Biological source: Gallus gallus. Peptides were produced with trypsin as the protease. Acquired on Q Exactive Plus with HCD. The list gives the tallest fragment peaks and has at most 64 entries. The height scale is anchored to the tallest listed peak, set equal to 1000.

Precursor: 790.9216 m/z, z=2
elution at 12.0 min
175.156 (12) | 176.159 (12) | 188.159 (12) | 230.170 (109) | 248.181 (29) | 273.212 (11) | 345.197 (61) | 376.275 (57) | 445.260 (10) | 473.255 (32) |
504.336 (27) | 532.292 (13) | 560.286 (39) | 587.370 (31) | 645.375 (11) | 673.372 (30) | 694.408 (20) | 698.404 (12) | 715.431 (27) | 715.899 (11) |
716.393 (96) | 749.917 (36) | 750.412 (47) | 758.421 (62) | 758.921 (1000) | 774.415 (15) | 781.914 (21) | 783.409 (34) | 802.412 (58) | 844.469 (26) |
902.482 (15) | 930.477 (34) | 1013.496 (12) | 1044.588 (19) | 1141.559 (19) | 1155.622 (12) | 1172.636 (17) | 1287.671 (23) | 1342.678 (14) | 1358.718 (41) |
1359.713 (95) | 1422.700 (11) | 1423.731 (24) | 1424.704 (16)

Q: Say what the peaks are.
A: 230.170: cleaved tag, 345.197: b_1, 376.275: y_1, 445.260: a_2, 473.255: b_2, 504.336: y_2, 532.292: a_3, 560.286: b_3, 587.370: y_3-CH4SO, 645.375: a_4, 673.372: b_4, 715.431: y_4-CH4SO, 758.921: precursor-CH4SO^2+, 774.415: a_5, 781.914: precursor-H2O^2+, 802.412: b_5, 844.469: y_5-CH4SO, 902.482: a_6, 930.477: b_6, 1044.588: y_7-CH4SO

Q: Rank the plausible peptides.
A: [+229.1629]-DQSLEQM[+15.9949]QK[+229.1629], 0.99

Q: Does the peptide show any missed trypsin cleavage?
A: Zero.

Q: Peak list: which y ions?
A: y1 and y2.

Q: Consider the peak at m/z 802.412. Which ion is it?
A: The peak at m/z 802.412 is assigned to b_5, which represents the first 5 residues (DQSLE), charge 1+.